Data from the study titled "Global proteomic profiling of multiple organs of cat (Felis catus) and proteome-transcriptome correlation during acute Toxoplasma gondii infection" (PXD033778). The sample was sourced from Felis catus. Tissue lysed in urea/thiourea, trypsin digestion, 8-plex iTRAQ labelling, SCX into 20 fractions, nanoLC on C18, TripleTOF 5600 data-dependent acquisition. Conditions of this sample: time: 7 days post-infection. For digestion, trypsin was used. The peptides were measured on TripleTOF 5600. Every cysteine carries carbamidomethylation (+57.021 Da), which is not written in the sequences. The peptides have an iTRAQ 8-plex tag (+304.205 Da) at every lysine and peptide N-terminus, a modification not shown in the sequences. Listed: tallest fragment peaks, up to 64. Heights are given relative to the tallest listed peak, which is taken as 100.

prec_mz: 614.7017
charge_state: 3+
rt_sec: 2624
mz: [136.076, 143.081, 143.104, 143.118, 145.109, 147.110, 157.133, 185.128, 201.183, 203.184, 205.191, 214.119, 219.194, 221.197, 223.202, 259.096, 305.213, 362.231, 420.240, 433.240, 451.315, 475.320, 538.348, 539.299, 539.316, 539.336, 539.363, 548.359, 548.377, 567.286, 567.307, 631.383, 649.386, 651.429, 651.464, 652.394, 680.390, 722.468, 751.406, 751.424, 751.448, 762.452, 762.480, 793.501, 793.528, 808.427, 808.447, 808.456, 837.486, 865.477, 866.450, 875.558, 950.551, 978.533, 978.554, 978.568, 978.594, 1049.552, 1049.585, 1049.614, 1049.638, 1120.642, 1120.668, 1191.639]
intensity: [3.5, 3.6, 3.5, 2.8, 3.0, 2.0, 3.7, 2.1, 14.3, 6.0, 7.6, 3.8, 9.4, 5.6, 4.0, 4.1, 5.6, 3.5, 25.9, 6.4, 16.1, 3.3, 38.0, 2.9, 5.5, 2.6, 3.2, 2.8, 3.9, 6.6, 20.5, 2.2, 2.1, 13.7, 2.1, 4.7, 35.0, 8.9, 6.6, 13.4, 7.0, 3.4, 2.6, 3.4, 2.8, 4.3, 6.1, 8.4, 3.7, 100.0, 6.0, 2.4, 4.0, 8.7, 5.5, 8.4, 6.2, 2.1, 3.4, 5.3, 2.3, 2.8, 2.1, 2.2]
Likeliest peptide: DFLAGGIAAAISK
Estimated probability: 99%
Lower-ranked matches: none
Mods: only the fixed ones; Formula: C70[13C]14H140N20[15N]2O23; Theoretical neutral mass: 1841.0872 Da; Precursor error: -2.1 ppm; Bond coverage: 12 of 12; Neutral mass: 1841.083 Da; Order not shown by the fragments: none
Peak identities: int AA = 143.081, int LA-CO = 157.133, int LA = 185.128, int AAA = 214.119, intact tag = 305.213, b1 = 420.240, y1 = 451.315, y2 = 538.348, a2 = 539.316, b2 = 567.307, y3 = 651.429, a3 = 652.394, b3 = 680.390, y4 = 722.468, b4 = 751.424, y5 = 793.501, b5 = 808.447, b6 = 865.477, a7 = 950.551, b7 = 978.554, b8 = 1049.585, b9 = 1120.642